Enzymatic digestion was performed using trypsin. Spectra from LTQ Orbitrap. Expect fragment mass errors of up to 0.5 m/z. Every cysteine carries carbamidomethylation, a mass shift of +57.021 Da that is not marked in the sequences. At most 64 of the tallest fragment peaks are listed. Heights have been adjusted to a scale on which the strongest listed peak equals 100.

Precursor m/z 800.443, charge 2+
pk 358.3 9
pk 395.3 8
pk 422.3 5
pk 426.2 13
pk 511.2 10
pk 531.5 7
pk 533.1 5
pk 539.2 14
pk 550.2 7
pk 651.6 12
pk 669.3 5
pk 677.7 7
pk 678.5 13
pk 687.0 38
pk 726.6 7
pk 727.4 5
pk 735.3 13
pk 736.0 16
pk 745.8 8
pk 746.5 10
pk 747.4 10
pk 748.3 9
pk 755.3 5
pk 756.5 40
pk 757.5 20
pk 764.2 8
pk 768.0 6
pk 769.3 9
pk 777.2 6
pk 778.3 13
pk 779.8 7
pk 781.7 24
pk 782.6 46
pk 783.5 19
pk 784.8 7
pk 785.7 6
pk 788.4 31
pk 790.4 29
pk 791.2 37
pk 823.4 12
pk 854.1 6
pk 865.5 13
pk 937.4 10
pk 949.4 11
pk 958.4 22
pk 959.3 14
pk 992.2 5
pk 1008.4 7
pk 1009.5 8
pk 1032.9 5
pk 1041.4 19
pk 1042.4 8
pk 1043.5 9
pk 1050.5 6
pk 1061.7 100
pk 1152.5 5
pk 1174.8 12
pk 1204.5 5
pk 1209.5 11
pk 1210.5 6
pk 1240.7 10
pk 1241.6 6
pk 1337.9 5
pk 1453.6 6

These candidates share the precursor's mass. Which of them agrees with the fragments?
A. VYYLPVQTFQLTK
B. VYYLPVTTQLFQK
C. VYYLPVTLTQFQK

C
Tally of matched b and y ions: 10 for A, 13 for B and 16 for C.

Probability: 99%
Explained peaks: 422.3 -> y3, 550.2 -> y4, 651.6 -> y5, 865.5 -> y7, 1061.7 -> y9, 531.5 -> y9(2+), 1174.8 -> y10, 1337.9 -> y11, 669.3 -> y11(2+), 426.2 -> b3, 539.2 -> b4, 735.3 -> b6, 949.4 -> b8, 1050.5 -> b9, 1453.6 -> b12, 746.5 -> y6-H2O, 511.2 -> a4, 791.2 -> precursor-H2O(2+)